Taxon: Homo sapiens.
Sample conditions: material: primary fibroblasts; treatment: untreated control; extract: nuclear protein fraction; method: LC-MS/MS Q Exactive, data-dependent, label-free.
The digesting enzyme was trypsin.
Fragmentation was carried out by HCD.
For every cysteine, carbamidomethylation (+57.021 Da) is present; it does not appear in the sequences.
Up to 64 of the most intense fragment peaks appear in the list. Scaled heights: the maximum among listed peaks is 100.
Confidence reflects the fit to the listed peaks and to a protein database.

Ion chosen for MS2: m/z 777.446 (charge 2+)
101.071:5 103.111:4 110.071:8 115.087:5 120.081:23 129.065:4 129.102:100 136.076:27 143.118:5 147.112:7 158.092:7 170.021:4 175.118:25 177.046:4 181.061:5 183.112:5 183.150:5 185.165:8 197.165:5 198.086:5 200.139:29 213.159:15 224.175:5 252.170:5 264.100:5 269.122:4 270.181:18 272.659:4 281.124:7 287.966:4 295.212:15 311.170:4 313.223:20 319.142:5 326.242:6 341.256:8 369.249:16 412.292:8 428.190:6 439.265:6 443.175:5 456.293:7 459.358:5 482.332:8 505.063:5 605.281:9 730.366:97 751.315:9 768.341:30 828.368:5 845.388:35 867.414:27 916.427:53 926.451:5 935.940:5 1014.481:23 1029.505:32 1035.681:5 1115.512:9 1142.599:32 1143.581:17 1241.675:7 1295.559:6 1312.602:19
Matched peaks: 730.366 y6; 916.427 y8; 845.388 y7; 1029.505 y9; 1142.599 y10; 200.139 b2; 175.118 y1; 313.223 b3; 213.159 internal LV; 295.212 b3-H2O; 341.256 internal KLV; 185.165 internal LV-CO; 412.292 b4; 456.293 y4; 1241.675 y11; 158.092 y1-NH3; 326.242 internal LVI; 439.265 y4-NH3; 183.112 b2-NH3; 828.368 y7-NH3
What it could be:
* AKLVILAN[Deamidated]NCPALR | very high
Modified residues: deamidation on N8; Elemental formula: C68H120N20O19S; Theoretical neutral mass: 1552.8759 Da; Bond coverage: 9 of 13; Stretches of unproven order: A1-K2, N9-C10, P11-L13